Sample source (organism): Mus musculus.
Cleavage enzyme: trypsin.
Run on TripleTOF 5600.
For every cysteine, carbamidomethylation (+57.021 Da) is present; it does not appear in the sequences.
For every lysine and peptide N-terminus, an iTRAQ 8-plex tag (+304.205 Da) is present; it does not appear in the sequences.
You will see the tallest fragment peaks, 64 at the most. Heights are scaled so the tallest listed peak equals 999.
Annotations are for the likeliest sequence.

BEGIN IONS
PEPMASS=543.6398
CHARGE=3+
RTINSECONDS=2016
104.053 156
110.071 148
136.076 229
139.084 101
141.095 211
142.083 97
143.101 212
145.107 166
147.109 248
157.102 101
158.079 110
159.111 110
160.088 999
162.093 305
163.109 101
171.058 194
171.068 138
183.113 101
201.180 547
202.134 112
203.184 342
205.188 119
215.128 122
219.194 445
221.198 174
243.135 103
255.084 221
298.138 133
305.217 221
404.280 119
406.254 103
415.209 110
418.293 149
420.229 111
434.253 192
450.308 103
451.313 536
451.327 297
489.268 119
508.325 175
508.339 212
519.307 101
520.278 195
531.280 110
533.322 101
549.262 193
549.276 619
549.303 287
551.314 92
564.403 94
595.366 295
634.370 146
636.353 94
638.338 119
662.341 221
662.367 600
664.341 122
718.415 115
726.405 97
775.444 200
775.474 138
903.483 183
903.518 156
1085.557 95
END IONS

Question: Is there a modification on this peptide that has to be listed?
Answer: The answer is no.

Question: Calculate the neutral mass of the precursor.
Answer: The neutral mass is 1627.898 Da, from (m/z − 1.00728) × 3.

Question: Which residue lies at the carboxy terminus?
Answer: Lysine, K.

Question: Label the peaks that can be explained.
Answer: 451.313 = y1, 508.339 = y2, 595.366 = y3, 726.405 = y4, 434.253 = b1, 549.276 = b2, 662.367 = b3, 775.444 = b4, 903.518 = b6, 406.254 = a1, 634.370 = a3, 104.053 = immonium M

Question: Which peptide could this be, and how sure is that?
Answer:
  EDILAGMSGK (prob. 99%)

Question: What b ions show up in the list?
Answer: b1, b2, b3, b4 and b6.

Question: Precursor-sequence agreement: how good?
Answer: theoretical_mz=543.6428; error=-5.5 ppm.

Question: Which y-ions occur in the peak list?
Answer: y1, y2, y3 and y4.

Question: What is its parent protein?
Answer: DNA topoisomerase 2-beta (Top2b, Q64511), residues 1193 to 1202.